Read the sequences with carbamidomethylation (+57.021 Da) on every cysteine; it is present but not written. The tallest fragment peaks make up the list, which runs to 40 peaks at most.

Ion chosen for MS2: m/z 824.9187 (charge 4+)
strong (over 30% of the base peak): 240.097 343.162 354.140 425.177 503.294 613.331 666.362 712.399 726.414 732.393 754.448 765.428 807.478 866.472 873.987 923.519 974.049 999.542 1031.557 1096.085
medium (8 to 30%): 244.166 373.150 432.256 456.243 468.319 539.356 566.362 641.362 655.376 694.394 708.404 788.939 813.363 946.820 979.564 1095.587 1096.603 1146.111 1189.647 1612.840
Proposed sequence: QQNAQGGFSSTQD(me)TVVALHALSRYGAATFTR (prob. 0.15); or QQNAQGGFSSTQDTVVALHALSR(me)YGAATFTR (prob. 0.15)
Neutral mass: 3295.646 Da
Matched peaks for the leading candidate:
* 240.10 = b(2)-17
* 354.14 = b(3)-17
* 425.18 = b(4)-17
* 613.33 = y(11)-17^2
* 666.36 = y(6)
* 813.36 = b(8)-18
* 1096.09 = y(20)^2

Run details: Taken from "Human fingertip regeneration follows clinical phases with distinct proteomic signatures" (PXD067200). Derived from Homo sapiens. Sample details: material: wound fluid; clinical group: fingertip amputation wound; treatment: silicone finger cap. The digesting enzyme was trypsin. MS instrument: Q Exactive HF.